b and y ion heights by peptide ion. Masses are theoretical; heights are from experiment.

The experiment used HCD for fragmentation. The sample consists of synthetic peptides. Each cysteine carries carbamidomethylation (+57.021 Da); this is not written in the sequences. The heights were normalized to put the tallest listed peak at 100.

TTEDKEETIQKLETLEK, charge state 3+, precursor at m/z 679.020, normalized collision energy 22
147.113   34 (y1+)
203.103   48 (b2+)
276.155   17 (y2+)
332.145   9 (b3+)
389.239   4 (y3+)
430.758   20 (y7++)
447.172   22 (b4+)
467.704   8 (b8++)
490.287   26 (y4+)
494.787   23 (y8++)
524.246   6 (b9++)
551.329   8 (y9++)
575.267   6 (b5+)
588.275   10 (b10++)
601.853   61 (y10++)
619.330   29 (y5+)
652.322   21 (b11++)
666.374   24 (y11++)
704.310   12 (b6+)
708.864   23 (b12++)
730.896   20 (y12++)
732.414   65 (y6+)
773.386   34 (b13++)
794.943   31 (y13++)
823.910   5 (b14++)
833.352   30 (b7+)
852.457   45 (y14++)
860.509   25 (y7+)
880.452   12 (b15++)
916.978   100 (y15++)
934.400   23 (b8+)
944.973   37 (b16++)
988.567   21 (y8+)
1047.484   22 (b9+)
1175.543   11 (b10+)

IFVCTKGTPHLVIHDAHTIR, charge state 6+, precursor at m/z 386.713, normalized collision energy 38
175.119   78 (y1+)
263.658   32 (y4++)
288.203   29 (y2+)
299.177   11 (y5++)
389.251   83 (y3+)
425.220   69 (y7++)
520.259   8 (b4+)
526.310   38 (y4+)
597.347   100 (y5+)
712.374   77 (y6+)
849.433   47 (y7+)
962.517   25 (y8+)
1061.585   24 (y9+)

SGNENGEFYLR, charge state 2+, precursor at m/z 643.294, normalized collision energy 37
145.061   34 (b2+)
175.119   77 (y1+)
259.104   26 (b3+)
288.203   39 (y2+)
388.146   13 (b4+)
451.266   45 (y3+)
559.211   3 (b6+)
598.335   90 (y4+)
727.377   23 (y5+)
784.399   100 (y6+)
898.442   78 (y7+)
1027.484   31 (y8+)
1141.527   5 (y9+)

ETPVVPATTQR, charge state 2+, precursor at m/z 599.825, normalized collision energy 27
175.119   3 (y1+)
231.098   3 (b2+)
328.150   1 (b3+)
337.185   4 (y6++)
386.719   3 (y7++)
427.219   5 (b4+)
484.780   35 (y9++)
505.273   1 (y4+)
526.287   7 (b5+)
576.310   2 (y5+)
673.363   100 (y6+)
772.431   18 (y7+)
871.500   4 (y8+)
968.552   13 (y9+)
1024.531   1 (b10+)

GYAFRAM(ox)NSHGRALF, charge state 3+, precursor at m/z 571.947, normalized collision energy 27
166.086   16 (y1+)
221.092   28 (b2+)
292.129   8 (b3+)
350.698   13 (y6++)
394.214   8 (y7++)
451.236   2 (y8++)
507.727   2 (b9++)
560.272   13 (y10++)
563.330   26 (y5+)
576.256   9 (b10++)
595.299   2 (b5+)
638.322   9 (y11++)
666.336   2 (b6+)
682.817   2 (b12++)
700.389   20 (y6+)
711.857   31 (y12++)
718.336   4 (b13++)
747.375   100 (y13++)
774.878   14 (b14++)
787.421   3 (y7+)
813.371   4 (b7+)
901.464   2 (y8+)
927.414   4 (b8+)
1014.446   4 (b9+)

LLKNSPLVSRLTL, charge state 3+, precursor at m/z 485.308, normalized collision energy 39
132.102   8 (y1+)
227.175   11 (b2+)
233.150   9 (y2+)
278.676   3 (b5++)
327.203   9 (b6++)
344.721   1 (y6++)
346.234   1 (y3+)
355.270   2 (b3+)
383.745   1 (b7++)
449.790   1 (y8++)
469.313   5 (b4+)
493.306   1 (y9++)
502.335   7 (y4+)
554.846   1 (b10++)
556.345   29 (b5+)
589.367   90 (y5+)
611.388   1 (b11++)
614.375   1 (y11++)
653.398   5 (b6+)
688.435   100 (y6+)
766.482   5 (b7+)
801.519   18 (y7+)
898.572   11 (y8+)
985.604   5 (y9+)
1099.647   8 (y10+)

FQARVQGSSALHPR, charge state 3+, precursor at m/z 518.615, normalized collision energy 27
175.119   3 (y1+)
205.119   6 (y3++)
252.140   1 (b4++)
261.661   4 (y4++)
272.172   16 (y2+)
276.134   15 (b2+)
297.180   3 (y5++)
301.674   1 (b5++)
340.696   5 (y6++)
347.171   2 (b3+)
365.703   4 (b6++)
384.212   4 (y7++)
394.214   2 (b7++)
409.231   20 (y3+)
412.722   2 (y8++)
437.730   4 (b8++)
476.752   1 (y9++)
481.246   3 (b9++)
503.272   3 (b4+)
516.765   4 (b10++)
522.315   15 (y4+)
573.307   1 (b11++)
593.352   10 (y5+)
602.341   2 (b5+)
604.336   6 (y11++)
639.855   100 (y12++)
641.836   6 (b12++)
680.384   11 (y6+)
703.884   35 (y13++)
730.399   3 (b6+)
767.416   3 (y7+)
787.421   4 (b7+)
824.437   8 (y8+)
874.453   3 (b8+)
952.496   1 (y9+)
961.485   2 (b9+)
1032.522   5 (b10+)
1145.606   5 (b11+)

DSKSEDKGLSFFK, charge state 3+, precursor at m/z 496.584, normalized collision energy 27
147.113   28 (y1+)
203.066   14 (b2+)
294.181   15 (y2+)
321.186   1 (y5++)
331.161   5 (b3+)
349.697   3 (y6++)
395.682   6 (b7++)
413.745   24 (y7++)
418.193   4 (b4+)
424.193   8 (b8++)
441.250   7 (y3+)
471.258   52 (y8++)
480.735   7 (b9++)
528.282   44 (y4+)
535.779   6 (y9++)
547.236   24 (b5+)
579.295   100 (y10++)
597.786   10 (b11++)
641.366   14 (y5+)
643.343   47 (y11++)
662.263   29 (b6+)
671.320   7 (b12++)
686.859   13 (y12++)
698.387   77 (y6+)
790.358   9 (b7+)
826.482   2 (y7+)
847.379   2 (b8+)
941.509   2 (y8+)
960.463   1 (b9+)
1047.495   1 (b10+)
1194.564   2 (b11+)

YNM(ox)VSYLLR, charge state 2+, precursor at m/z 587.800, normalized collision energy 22
175.119   14 (y1+)
278.114   41 (b2+)
288.203   13 (y2+)
401.287   14 (y3+)
425.149   47 (b3+)
449.247   33 (y7++)
506.268   37 (y8++)
524.217   24 (b4+)
564.350   20 (y4+)
611.249   5 (b5+)
651.382   100 (y5+)
750.451   54 (y6+)
774.313   2 (b6+)
887.397   3 (b7+)
897.486   54 (y7+)
1000.481   3 (b8+)
1011.529   7 (y8+)

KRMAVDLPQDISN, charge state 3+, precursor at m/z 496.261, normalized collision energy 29
133.061   42 (y1+)
220.093   13 (y2+)
351.192   3 (b6++)
407.734   14 (b7++)
456.260   5 (b8++)
487.281   2 (b4+)
520.289   15 (b9++)
577.803   100 (b10++)
634.345   12 (b11++)
677.861   11 (b12++)
701.376   12 (b6+)
814.460   15 (b7+)